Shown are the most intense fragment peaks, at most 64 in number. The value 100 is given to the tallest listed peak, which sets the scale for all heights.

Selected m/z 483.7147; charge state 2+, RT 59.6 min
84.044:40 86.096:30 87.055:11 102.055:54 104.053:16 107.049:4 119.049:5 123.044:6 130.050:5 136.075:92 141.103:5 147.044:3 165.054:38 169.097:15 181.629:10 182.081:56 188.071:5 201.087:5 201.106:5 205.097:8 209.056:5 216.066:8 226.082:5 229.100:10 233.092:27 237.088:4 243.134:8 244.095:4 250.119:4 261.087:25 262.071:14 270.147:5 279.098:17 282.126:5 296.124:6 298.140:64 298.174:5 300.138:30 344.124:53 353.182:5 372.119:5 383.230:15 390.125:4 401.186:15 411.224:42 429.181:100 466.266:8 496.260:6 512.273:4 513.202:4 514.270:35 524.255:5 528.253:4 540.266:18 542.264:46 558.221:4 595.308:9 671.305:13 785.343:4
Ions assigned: 182.081 -> y1 +Y; 296.124 -> y2 +N; 229.100 -> b2 +MP; 300.138 -> b3 +A; 429.181 -> b4 +E; 542.264 -> b5 +I; 671.305 -> b6 +E; 785.343 -> b7 +N; 279.098 -> y2-17; 282.126 -> b3-18; 524.255 -> b5-18; 201.106 -> a2; 401.186 -> a4; 514.270 -> a5; 141.103 -> int. PA-28; 169.097 -> int. PA; 201.087 -> int. AE; 226.082 -> int. EN-18; 243.134 -> int. EI; 244.095 -> int. EN; 298.140 -> int. PAE; 411.224 -> int. PAEI; 540.266 -> int. PAEIE; 84.044 -> immonium E-18; 86.096 -> immonium L/I; 87.055 -> immonium N; 102.055 -> immonium E; 104.053 -> immonium M; 136.075 -> immonium Y
Best hit: MPAEIENY
Estimated probability: 99%
Modifications: none; Chemical formula: C42H63N9O15S; Calculated monoisotopic mass: 965.4164 Da; Bond coverage: 6 of 7; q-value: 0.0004; Measured neutral mass: 965.415 Da; Order taken from the database: M1-P2

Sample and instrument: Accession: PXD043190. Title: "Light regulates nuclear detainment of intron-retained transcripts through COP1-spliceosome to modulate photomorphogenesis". The sample comes from Arabidopsis thaliana. Conditions of this sample: genotype: DCS2 overexpression (YFP tag); treatment: immunoprecipitation bait DCS2 (YFP tag). Digestion of the proteins employed trypsin. Spectra were recorded on Orbitrap Fusion using HCD fragmentation.